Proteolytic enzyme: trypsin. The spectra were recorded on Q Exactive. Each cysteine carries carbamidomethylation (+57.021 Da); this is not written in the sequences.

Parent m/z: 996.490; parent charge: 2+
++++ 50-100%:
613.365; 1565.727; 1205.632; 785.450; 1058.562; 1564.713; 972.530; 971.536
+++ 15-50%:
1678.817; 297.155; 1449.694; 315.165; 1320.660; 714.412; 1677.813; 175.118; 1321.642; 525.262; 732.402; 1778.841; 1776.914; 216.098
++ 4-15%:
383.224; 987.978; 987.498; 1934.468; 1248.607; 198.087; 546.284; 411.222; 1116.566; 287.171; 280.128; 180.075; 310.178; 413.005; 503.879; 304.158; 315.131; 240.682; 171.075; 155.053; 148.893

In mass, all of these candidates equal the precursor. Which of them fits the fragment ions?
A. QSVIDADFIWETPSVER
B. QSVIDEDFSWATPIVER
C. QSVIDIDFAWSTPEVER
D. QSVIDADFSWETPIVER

Result: B, QSVIDEDFSWATPIVER. Count of matched b and y ions: 9 for A, 14 for B, 8 for C and 11 for D.

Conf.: near certain, 99%
Annotation: 175.118 is y1 +R, 304.158 is y2 +E, 613.365 is y5 +PIV, 714.412 is y6 +T, 785.450 is y7 +A, 971.536 is y8 +W, 1058.562 is y9 +S, 1205.632 is y10 +F, 1320.660 is y11 +D, 1449.694 is y12 +E, 1564.713 is y13 +D, 1677.813 is y14 +I, 216.098 is b2 +QS, 315.165 is b3 +V, 198.087 is b2-H2O, 297.155 is b3-H2O, 411.222 is b4-NH3, 525.262 is b5-H2O, 287.171 is a3, 987.978 is p-NH3^2+, 1565.727 is y13 isotope, 1678.817 is y14 isotope